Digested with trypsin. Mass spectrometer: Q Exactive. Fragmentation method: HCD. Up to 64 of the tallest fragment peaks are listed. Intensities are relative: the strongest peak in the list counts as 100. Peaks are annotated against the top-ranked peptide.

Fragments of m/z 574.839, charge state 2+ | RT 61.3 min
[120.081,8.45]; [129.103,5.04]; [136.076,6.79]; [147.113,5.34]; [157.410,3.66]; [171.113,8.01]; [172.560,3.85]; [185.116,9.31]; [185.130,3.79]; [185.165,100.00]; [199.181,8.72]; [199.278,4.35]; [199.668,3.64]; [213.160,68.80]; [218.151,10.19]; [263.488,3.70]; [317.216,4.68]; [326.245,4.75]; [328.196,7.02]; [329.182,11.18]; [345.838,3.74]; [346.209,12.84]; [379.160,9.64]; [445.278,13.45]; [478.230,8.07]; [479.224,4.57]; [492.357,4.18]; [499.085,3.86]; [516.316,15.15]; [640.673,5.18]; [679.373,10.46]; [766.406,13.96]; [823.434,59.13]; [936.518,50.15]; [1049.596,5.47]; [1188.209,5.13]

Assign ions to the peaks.
129.103 y1-18 | 136.076 immonium Y | 147.113 y1 | 171.113 internal-LG | 185.165 a2 | 213.160 b2 | 218.151 y2 | 326.245 b3 | 328.196 y3-18 | 329.182 y3-17 | 346.209 y3 | 379.160 internal-GSYA | 445.278 y4 | 516.316 y5 | 679.373 y6 | 766.406 y7 | 823.434 y8 | 936.518 y9 | 1049.596 y10

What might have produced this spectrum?
VLLGSYAVQAK
Reliability: 0.99

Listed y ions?
y1, y2, y3, y4, y5, y6, y7, y8, y9 and y10.

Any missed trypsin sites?
Zero.

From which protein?
Ezrin (EZR, P15311), residues 123 to 133.